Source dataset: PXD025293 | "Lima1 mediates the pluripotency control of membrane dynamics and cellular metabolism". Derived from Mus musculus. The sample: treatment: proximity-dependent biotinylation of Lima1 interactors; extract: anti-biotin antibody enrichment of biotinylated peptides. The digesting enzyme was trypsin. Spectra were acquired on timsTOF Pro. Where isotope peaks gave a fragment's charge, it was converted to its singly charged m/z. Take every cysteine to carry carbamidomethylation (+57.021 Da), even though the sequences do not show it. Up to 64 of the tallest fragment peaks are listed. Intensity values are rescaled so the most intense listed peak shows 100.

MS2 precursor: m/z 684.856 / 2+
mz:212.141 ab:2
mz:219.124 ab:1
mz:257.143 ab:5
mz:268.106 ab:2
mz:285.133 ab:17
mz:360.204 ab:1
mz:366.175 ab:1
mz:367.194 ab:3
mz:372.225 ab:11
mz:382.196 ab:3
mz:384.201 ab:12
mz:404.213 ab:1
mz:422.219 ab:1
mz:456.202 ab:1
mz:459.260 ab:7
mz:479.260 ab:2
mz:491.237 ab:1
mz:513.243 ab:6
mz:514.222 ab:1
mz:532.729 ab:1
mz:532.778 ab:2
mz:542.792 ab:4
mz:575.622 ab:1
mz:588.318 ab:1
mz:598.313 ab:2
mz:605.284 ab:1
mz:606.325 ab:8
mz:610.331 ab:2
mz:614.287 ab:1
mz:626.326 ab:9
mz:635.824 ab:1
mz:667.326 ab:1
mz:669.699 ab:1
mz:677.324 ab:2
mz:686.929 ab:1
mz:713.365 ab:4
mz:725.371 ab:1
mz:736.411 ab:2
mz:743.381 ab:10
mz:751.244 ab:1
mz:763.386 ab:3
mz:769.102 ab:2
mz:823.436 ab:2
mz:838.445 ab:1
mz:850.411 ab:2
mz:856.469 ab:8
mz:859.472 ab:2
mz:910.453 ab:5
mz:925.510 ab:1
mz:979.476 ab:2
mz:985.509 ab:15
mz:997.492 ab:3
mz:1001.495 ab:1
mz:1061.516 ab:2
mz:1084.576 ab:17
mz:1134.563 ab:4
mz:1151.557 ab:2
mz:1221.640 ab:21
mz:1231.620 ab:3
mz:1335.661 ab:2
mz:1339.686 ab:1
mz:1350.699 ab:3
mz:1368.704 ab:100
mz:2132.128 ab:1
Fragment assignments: [(257.143, "a2"), (285.133, "b2"), (366.175, "HVE internal"), (372.225, "y4"), (382.196, "b6 2+"), (384.201, "b3"), (459.260, "y5"), (479.260, "HVEL internal"), (513.243, "b4"), (542.792, "y10 2+"), (588.318, "y6-H2O"), (606.325, "y6"), (626.326, "b5"), (725.371, "y7-H2O"), (743.381, "y7"), (763.386, "b6"), (838.445, "y8-H2O"), (856.469, "y8"), (910.453, "b7"), (979.476, "b8-H2O"), (985.509, "y9"), (997.492, "b8"), (1084.576, "y10"), (1151.557, "b10"), (1221.640, "y11"), (1368.704, "precursor")]
Top candidate: FHVELHFSPGAK [confident, 99%]
Elemental formula: C65H93N17O16
Theoretical neutral mass: 1367.6986 Da
Intensity explained: 80%
Cleavages seen: 9 of 11
Protein: Inositol hexakisphosphate and diphosphoinositol-pentakisphosphate kinase 2 (Ppip5k2, Q6ZQB6)
Measured neutral mass: 1367.697 Da